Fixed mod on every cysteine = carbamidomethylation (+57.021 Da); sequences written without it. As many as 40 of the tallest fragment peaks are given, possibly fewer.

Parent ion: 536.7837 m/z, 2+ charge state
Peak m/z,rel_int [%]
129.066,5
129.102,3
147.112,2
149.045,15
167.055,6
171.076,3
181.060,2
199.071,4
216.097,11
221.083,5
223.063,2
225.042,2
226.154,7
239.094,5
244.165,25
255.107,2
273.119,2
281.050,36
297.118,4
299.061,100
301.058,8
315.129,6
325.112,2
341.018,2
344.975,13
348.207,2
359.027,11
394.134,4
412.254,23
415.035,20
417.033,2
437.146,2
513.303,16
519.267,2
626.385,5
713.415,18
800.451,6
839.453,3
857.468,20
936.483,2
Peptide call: TNGSSITPAPK, confident
Modified residues: none | Formula: C45H77N13O17 | Error: -3.0 ppm | Order not fixed by the main ion series: T1-N2, P8-A9
Identified fragments: 129.102 y1-H2O, 147.112 y1, 199.071 b2-NH3, 216.097 b2, 226.154 y2-H2O, 244.165 y2, 255.107 b3-H2O, 273.119 b3, 348.207 y7-H2O 2+, 412.254 y4, 513.303 y5, 626.385 y6, 713.415 y7, 800.451 y8, 839.453 y9-H2O, 857.468 y9

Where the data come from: Source organism: Homo sapiens. The peptide ions were fragmented by HCD.